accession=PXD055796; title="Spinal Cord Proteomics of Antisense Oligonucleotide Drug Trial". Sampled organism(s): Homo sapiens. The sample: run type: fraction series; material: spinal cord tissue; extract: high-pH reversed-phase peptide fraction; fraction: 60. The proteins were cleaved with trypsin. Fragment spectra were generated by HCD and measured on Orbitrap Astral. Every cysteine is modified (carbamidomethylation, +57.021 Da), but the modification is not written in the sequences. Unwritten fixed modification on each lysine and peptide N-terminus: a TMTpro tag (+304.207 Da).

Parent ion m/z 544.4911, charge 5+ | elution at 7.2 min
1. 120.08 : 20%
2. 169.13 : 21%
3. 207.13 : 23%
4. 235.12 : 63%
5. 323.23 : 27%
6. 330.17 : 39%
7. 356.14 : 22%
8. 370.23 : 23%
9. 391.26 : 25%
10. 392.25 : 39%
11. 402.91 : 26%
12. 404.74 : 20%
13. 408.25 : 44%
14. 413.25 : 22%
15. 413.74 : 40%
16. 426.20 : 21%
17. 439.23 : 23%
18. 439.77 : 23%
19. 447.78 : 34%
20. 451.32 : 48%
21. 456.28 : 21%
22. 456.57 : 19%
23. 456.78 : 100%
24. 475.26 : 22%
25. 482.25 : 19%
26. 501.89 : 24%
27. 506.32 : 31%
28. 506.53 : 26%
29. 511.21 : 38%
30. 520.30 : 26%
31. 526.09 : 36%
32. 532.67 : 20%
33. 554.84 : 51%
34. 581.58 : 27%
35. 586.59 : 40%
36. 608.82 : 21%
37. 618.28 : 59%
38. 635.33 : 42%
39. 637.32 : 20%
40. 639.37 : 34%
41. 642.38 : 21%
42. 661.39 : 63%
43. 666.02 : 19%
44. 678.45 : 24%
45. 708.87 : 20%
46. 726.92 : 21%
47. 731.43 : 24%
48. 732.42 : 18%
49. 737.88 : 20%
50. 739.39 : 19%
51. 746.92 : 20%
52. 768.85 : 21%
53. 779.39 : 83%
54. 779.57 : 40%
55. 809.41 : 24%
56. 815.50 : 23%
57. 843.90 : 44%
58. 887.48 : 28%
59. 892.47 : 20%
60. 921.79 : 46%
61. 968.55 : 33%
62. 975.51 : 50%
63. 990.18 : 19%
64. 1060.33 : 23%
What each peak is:
451.32 y1 +K
678.45 y3 +NI
815.50 y4 +H
408.25 y4^2
456.78 y5^2 +P
506.32 y6^2 +V
554.84 y7^2 +P
370.23 y7^3
392.25 b1 +S
520.30 b2 +Q
635.33 b3 +D
779.39 b5 +SG
892.47 b6 +I
731.43 y10-H2O^2
Suggested sequence: SQDSGIAEM(+15.99)EELPVPHNIK
P(correct): 99%
Monoisotopic mass: 2717.4191 Da
Precursor error: -0.0 ppm
Protein match: Phytanoyl-CoA hydroxylase-interacting protein-like (PHYHIPL, Q96FC7)